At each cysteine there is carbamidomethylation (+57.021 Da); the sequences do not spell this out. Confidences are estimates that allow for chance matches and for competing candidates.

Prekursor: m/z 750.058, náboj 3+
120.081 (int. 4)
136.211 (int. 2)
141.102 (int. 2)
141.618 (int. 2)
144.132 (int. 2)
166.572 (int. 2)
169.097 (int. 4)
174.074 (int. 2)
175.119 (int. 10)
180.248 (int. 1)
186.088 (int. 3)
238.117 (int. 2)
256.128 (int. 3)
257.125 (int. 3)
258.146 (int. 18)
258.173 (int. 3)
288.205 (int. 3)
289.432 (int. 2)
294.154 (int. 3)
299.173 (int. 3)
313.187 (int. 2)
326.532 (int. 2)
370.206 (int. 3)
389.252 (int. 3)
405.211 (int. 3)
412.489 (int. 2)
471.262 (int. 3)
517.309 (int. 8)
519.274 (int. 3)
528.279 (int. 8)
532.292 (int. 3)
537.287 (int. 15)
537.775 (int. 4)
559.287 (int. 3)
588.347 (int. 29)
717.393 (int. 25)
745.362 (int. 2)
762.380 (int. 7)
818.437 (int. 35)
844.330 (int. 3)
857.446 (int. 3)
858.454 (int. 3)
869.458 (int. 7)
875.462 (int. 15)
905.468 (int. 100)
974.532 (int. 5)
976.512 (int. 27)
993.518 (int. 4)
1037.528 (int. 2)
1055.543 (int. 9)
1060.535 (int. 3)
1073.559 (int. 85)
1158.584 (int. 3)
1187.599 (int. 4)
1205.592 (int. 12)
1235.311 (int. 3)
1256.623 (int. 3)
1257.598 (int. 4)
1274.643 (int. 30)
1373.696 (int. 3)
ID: SGIFTAGQLVSNPASTEAQTIR [0.99]
Elemental formula: C96H158N28O34; Calculated monoisotopic mass: 2247.1495 Da; Share of listed intensity explained: 88%; Cleavages seen: 16 of 21; Source protein: hypoxia-inducible factor-proline dioxygenase (LOC113498492, A0A7E5W1Z0); Location: 294-315; Species: Trichoplusia ni; Measured neutral mass: 2247.152 Da
Ions assigned:
| m/z | ion |
|---|---|
| 120.081 | imm F |
| 141.102 | PA-28 internal |
| 169.097 | PA internal |
| 175.119 | y1 |
| 186.088 | GQ internal |
| 238.117 | PAS-18 internal |
| 256.128 | PAS internal |
| 257.125 | AGQ internal |
| 258.146 | b3 |
| 288.205 | y2 |
| 299.173 | GQL internal |
| 370.206 | AGQL internal |
| 389.252 | y3 |
| 405.211 | b4 |
| 517.309 | y4 |
| 528.279 | y10-18^2+ |
| 537.287 | y10^2+ |
| 559.287 | b6-18 |
| 588.347 | y5 |
| 717.393 | y6 |
| 745.362 | b8-17 |
| 762.380 | b8 |
| 818.437 | y7 |
| 857.446 | b9-18 |
| 858.454 | b9-18 M+1 |
| 875.462 | b9 |
| 905.468 | y8 |
| 974.532 | b10 |
| 976.512 | y9 |
| 1055.543 | y10-18 |
| 1073.559 | y10 |
| 1158.584 | b12-17 |
| 1187.599 | y11 |
| 1256.623 | y12-18 |
| 1257.598 | y12-17 |
| 1274.643 | y12 |
| 1373.696 | y13 |

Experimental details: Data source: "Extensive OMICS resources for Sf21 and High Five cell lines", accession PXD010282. The study covers Spodoptera frugiperda and Trichoplusia ni. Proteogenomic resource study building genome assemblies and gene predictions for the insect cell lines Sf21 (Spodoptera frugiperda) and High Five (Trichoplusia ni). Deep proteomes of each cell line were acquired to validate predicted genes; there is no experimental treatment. Sample details: strain: High Five; material: cells; extract: tryptic peptides, high pH reversed-phase prefractionated; method: MaxQuant Andromeda peak list, HCD FTMS. Enzymatic digestion was performed using trypsin. Note that fragments of known charge are reported as if singly charged.